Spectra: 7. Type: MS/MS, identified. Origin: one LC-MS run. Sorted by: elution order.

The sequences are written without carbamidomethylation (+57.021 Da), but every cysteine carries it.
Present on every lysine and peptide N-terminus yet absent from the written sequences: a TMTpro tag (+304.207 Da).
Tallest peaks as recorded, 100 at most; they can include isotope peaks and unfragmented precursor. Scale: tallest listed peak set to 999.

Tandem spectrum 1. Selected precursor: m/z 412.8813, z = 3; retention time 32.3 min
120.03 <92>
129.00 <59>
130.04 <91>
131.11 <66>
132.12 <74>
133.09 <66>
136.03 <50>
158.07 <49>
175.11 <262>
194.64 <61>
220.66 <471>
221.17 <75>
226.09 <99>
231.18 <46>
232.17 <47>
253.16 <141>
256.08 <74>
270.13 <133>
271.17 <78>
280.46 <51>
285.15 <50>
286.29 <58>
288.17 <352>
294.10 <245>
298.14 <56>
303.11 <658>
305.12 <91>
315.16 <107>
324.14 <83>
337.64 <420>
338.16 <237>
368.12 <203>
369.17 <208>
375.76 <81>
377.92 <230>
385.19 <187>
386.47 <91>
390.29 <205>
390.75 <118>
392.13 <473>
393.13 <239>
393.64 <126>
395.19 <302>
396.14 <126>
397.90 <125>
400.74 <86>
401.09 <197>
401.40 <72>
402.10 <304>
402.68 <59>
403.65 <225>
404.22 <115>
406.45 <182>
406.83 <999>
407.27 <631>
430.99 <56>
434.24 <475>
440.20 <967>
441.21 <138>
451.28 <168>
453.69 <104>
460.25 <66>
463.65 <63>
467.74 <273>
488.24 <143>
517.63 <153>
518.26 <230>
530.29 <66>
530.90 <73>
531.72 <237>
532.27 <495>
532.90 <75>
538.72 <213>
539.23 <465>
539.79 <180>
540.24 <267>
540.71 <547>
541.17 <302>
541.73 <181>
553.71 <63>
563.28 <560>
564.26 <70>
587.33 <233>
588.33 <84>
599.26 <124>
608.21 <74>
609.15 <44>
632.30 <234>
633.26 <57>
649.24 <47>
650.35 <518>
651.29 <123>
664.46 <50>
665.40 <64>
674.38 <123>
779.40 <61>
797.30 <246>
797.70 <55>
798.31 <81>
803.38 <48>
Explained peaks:
175.11	y1 +R
303.11	y2 +Q
440.20	y3 +H
220.66	y3(2+)
587.33	y4 +F
294.10	y4(2+)
674.38	y5 +S
337.64	y5(2+)
803.38	y6 +E
402.10	y6(2+)
434.24	b1 +E
563.28	b2 +E
650.35	b3 +S
797.30	b4 +F
467.74	b5(2+) +H
531.72	b6(2+) +Q
158.07	y1-NH3
632.30	b3-H2O
779.40	b4-H2O
390.29	b4-H2O(2+)
406.83	precursor-H2O(3+)
120.03	imm. F
441.21	y3 isotope
564.26	b2 isotope
588.33	y4 isotope
633.26	b3-H2O isotope
651.29	b3 isotope
Proposed peptides:
* EESFHQR [almost certain, 99%]
Chemical formula: C47[13C]7H82N14[15N]2O17 | Intensity explained: 43% | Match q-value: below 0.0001 | Observed mass: 1235.622 Da | Order not fixed by the main ion series: none

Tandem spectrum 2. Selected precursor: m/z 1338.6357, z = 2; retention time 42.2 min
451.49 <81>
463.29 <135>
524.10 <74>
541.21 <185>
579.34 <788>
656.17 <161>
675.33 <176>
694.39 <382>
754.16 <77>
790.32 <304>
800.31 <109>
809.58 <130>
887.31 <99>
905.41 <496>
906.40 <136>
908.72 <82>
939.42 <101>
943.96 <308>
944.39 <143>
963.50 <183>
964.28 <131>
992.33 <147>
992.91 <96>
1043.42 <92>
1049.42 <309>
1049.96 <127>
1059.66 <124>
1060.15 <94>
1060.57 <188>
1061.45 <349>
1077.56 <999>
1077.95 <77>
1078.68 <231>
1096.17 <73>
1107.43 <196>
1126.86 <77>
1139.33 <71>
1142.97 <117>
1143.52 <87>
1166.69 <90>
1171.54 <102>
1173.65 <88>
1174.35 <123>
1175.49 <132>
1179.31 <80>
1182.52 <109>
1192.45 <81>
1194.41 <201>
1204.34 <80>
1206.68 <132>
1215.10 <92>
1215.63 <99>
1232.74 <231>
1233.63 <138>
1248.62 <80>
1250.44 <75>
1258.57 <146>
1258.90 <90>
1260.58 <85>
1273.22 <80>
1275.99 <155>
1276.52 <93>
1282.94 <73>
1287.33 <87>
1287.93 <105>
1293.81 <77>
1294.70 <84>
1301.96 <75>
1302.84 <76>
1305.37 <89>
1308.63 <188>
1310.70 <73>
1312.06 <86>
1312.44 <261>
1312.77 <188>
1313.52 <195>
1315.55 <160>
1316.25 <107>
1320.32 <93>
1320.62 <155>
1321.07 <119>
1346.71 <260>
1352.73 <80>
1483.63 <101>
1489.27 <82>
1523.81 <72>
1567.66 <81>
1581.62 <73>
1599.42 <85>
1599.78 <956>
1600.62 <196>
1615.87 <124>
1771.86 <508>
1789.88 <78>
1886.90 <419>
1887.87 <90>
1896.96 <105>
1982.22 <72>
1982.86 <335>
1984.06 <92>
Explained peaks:
579.34	y3 +GAK
694.39	y4 +D
809.58	y5 +D
963.50	y7 +GP
1077.56	y8 +N
1192.45	y9 +D
1346.71	y11 +GP
1615.87	y14 +PGD
1771.86	y15 +R
1886.90	y16 +D
943.96	y16(2+)
1142.97	y20(2+)
463.29	b2 +SA
675.33	b4 +PD
790.32	b5 +D
905.41	b6 +D
1061.45	b7 +R
1215.63	b9 +PG
1599.78	b13
1982.86	b17
1049.42	b18(2+) +D
1077.95	b19(2+) +G
887.31	b6-H2O
1043.42	b7-H2O
1581.62	b13-H2O
1600.62	b13 isotope
1887.87	y16 isotope
1984.06	b17 isotope
Proposed peptides:
* SAPDDDRPGDGPDNGPDDGAK [almost certain, 99%]
Chemical formula: C97[13C]14H172N28[15N]4O44 | Intensity explained: 50% | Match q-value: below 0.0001 | Observed mass: 2675.257 Da | Order not fixed by the main ion series: P3-D4, P8-G9, G11-P12, G15-P16, A20-K21

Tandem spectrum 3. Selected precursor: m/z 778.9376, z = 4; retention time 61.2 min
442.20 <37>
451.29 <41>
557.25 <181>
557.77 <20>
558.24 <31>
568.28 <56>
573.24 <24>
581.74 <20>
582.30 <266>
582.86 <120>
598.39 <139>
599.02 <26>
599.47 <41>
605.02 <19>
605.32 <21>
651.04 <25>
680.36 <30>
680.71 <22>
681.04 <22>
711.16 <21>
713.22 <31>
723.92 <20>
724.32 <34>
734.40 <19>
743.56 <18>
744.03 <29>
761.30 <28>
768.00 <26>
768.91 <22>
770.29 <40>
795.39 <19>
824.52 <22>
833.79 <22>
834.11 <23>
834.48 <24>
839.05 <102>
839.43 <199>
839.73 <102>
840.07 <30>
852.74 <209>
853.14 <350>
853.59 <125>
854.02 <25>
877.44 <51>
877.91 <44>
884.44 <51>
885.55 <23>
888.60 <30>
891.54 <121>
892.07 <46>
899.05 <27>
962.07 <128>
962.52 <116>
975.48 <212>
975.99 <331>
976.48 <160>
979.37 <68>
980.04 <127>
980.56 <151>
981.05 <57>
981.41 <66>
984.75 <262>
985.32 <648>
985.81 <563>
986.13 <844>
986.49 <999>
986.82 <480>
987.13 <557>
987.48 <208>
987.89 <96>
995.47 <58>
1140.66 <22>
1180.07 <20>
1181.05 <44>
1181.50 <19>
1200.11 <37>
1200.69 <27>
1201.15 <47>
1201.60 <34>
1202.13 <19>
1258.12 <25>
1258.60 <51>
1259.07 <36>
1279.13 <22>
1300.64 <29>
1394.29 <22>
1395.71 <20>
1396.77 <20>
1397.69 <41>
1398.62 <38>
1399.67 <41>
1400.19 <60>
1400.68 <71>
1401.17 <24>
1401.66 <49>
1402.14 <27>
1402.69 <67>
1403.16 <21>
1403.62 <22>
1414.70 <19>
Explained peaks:
451.29	y1 +K
598.39	y2 +F
884.44	y5 +GND
1300.64	y9
834.11	y12(2+) +PLR
877.44	y13(2+) +S
975.99	y15(2+) +PV
853.14	y18(3+) +SSK
891.54	y19(3+) +D
442.20	b1 +H
557.25	b2 +D
582.30	b5(2+) +SSK
1200.69	b17(2+)
839.43	b18(3+) +D
885.55	y5 isotope
Proposed peptides:
* HDSSKPVSPLRPGYVGNDFK [highly likely, 90%]
Chemical formula: C122[13C]21H225N31[15N]6O39 | Intensity explained: 18% | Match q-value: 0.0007 | Observed mass: 3111.721 Da | Order not fixed by the main ion series: S3-K5, P6-V7, P9-R11, P12-V15, G16-N17

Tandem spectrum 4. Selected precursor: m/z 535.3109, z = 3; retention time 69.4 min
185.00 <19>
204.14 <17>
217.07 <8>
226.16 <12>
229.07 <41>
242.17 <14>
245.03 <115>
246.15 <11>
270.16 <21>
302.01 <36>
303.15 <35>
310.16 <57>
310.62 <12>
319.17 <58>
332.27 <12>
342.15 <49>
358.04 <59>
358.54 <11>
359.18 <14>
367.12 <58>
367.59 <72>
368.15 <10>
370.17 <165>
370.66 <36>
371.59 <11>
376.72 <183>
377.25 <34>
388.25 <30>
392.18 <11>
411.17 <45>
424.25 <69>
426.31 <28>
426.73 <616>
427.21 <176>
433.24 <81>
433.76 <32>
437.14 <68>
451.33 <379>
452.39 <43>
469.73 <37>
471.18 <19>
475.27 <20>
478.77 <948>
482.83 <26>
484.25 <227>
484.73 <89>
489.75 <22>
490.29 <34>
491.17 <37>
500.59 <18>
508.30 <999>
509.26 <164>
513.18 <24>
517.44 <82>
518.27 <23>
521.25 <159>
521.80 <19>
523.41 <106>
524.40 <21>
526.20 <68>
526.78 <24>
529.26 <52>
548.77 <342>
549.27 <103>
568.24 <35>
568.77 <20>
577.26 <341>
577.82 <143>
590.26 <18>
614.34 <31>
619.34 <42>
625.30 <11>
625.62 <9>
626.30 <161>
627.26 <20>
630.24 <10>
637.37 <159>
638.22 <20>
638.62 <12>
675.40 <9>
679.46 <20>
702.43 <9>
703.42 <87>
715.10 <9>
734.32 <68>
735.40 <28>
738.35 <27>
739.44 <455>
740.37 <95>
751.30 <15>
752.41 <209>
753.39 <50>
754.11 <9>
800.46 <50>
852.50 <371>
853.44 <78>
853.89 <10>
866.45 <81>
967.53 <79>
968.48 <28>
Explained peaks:
451.33	y1 +K
508.30	y2 +G
637.37	y3 +E
752.41	y4 +D
376.72	y4(2+)
489.75	y6(2+) +LL
626.30	b3 +SYA
739.44	b4 +L
370.17	b4(2+)
852.50	b5 +L
426.73	b5(2+)
967.53	b6 +D
484.25	b6(2+)
548.77	b7(2+) +E
577.26	b8(2+) +G
619.34	y3-H2O
433.24	y5(2+) or y1-H2O
452.39	y1 isotope
509.26	y2 isotope
627.26	b3 isotope
638.22	y3 isotope
740.37	b4 isotope
753.39	y4 isotope
853.44	b5 isotope
968.48	b6 isotope
Proposed peptides:
* SYALLDEGK [almost certain, 99%]
Chemical formula: C60[13C]14H120N12[15N]4O22 | Intensity explained: 58% | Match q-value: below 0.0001 | Observed mass: 1602.911 Da | Order not fixed by the main ion series: S1-A3

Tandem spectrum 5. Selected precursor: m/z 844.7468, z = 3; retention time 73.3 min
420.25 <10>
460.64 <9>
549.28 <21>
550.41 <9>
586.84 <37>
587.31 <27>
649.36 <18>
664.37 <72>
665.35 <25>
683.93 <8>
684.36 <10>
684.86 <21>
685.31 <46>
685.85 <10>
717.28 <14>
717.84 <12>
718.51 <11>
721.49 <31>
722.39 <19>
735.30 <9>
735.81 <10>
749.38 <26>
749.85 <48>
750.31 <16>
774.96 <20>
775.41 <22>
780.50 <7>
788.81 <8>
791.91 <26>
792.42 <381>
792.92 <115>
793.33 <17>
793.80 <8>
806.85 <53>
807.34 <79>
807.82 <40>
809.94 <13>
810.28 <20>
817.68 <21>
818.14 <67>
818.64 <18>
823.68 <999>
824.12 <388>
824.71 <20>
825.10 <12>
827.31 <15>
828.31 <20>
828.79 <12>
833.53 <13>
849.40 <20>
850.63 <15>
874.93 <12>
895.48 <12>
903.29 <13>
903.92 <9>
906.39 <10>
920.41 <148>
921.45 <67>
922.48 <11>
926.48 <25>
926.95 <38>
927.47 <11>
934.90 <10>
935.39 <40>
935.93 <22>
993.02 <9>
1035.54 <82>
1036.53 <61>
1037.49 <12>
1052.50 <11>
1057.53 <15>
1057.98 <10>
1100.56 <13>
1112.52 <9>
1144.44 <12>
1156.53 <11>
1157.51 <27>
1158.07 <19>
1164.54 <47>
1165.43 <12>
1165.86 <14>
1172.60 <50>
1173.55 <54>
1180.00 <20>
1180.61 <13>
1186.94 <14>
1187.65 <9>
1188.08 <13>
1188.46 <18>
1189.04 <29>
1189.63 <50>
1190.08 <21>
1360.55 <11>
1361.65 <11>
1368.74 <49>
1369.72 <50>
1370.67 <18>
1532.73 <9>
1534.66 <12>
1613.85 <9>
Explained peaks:
721.49	y7
849.40	y8 +Q
1035.54	y9 +W
1172.60	y10 +H
586.84	y10(2+)
1368.74	y12 +PV
684.86	y12(2+)
806.85	y14(2+) +PM[Oxidation]
549.28	b2 +DE
792.42	b4 +DQ
920.41	b5 +Q
1164.54	b7 +PM[Oxidation]
775.41	b4-NH3
550.41	b2 isotope
722.39	y7 isotope
921.45	b5 isotope
1036.53	y9 isotope
1165.43	b7 isotope
1369.72	y12 isotope
Proposed peptides:
* DEDQQPM[Oxidation]PVHWQGFSLAAR [almost certain, 99%]
Chemical formula: C105[13C]7H167N29[15N]2O34S | Intensity explained: 28% | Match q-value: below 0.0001 | Observed mass: 2531.219 Da | Order not fixed by the main ion series: D1-E2, D3-Q4, P6-M7, P8-V9, G13-R19

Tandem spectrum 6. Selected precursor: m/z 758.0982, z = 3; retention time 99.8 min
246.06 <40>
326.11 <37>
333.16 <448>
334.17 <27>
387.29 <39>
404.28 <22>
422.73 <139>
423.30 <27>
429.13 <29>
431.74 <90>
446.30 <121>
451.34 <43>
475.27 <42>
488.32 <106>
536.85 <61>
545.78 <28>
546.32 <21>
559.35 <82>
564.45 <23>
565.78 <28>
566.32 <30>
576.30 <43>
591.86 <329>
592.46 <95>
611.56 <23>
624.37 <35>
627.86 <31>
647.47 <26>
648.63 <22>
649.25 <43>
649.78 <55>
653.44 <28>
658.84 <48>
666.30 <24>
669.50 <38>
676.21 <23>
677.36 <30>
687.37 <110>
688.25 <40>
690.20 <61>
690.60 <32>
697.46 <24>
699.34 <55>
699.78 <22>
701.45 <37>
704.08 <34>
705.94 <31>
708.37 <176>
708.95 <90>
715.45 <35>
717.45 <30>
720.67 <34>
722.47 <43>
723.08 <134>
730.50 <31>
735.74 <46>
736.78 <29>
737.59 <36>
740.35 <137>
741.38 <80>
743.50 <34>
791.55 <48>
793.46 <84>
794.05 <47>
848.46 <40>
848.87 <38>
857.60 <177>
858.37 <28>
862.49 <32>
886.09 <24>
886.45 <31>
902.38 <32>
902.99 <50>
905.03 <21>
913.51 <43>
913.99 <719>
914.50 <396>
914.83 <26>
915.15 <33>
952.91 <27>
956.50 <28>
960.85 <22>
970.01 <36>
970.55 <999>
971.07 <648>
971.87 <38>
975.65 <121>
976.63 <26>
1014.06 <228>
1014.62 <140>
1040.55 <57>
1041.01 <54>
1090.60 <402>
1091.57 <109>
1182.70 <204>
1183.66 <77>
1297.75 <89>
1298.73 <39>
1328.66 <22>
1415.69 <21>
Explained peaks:
333.16	y3 +SAR
446.30	y4 +L
559.35	y5 +L
687.37	y6 +Q
1182.70	y11
591.86	y11(2+)
1297.75	y12 +D
705.94	y13(2+) +L
404.28	b1 +V
475.27	b2 +A
576.30	b3 +T
791.55	b6 +GGT
862.49	b7 +A
431.74	b7(2+)
975.65	b8 +L
488.32	b8(2+)
1090.60	b9 +D
658.84	b11(2+) +PE
708.37	b12(2+) +V
793.46	b14(2+) +VA
913.99	b16(2+) +QL
970.55	b17(2+) +L
1014.06	b18(2+) +S
857.60	y8 or b15(2+)
688.25	y6 isotope
976.63	b8 isotope
1091.57	b9 isotope
1183.66	y11 isotope
Proposed peptides:
* VATGGTALDPEVVAQLLSAR [almost certain, 99%]
Chemical formula: C93[13C]7H171N25[15N]2O32 | Intensity explained: 56% | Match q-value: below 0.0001 | Observed mass: 2271.273 Da | Order not fixed by the main ion series: G4-T6, P10-E11, V13-A14, A19-R20

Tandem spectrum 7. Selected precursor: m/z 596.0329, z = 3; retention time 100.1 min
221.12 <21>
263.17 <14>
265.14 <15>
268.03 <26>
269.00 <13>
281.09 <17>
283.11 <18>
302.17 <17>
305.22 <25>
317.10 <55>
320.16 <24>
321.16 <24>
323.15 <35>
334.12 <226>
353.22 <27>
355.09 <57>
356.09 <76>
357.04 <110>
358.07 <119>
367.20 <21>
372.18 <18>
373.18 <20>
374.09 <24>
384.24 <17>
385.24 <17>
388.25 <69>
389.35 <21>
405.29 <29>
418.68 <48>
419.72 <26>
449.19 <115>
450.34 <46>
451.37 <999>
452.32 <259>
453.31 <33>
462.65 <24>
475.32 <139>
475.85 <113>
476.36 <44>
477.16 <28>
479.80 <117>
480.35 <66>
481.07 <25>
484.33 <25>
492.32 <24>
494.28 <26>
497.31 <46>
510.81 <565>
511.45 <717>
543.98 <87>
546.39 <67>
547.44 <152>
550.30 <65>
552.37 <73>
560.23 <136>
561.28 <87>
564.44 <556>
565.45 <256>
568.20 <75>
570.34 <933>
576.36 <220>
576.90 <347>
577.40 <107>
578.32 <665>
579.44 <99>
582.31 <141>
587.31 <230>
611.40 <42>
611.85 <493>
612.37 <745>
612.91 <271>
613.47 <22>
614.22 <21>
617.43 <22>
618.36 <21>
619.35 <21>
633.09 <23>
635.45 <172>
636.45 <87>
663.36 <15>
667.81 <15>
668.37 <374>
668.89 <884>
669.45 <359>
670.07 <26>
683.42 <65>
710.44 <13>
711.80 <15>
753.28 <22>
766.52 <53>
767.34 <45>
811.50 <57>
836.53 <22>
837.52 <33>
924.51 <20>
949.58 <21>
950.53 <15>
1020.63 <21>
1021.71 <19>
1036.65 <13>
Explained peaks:
451.37	y1 +K
564.44	y2 +I
635.45	y3 +A
766.52	y4 +M
837.52	y5 +A
836.53	b5
949.58	b6 +L
475.32	b6(2+)
1020.63	b7 +A
510.81	b7(2+)
576.36	b8(2+) +M
611.85	b9(2+) +A
668.37	b10(2+) +I
547.44	y2-NH3
452.32	y1 isotope
565.45	y2 isotope
636.45	y3 isotope
Proposed peptides:
* ISM[Oxidation]ALLAMAIK [highly likely, 90%]
Chemical formula: C68[13C]14H146N14[15N]4O20S2 | Intensity explained: 34% | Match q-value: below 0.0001 | Observed mass: 1785.077 Da | Order not fixed by the main ion series: I1-L5

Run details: Sample from Streptomyces formicae. Sample details: material: whole-cell biomass; medium: SFM agar; time: 5 days growth. Proteins were digested with trypsin. Acquisition details: instrument Orbitrap Eclipse, fragmentation CID. Fragment m/z values are accurate only to about 0.5.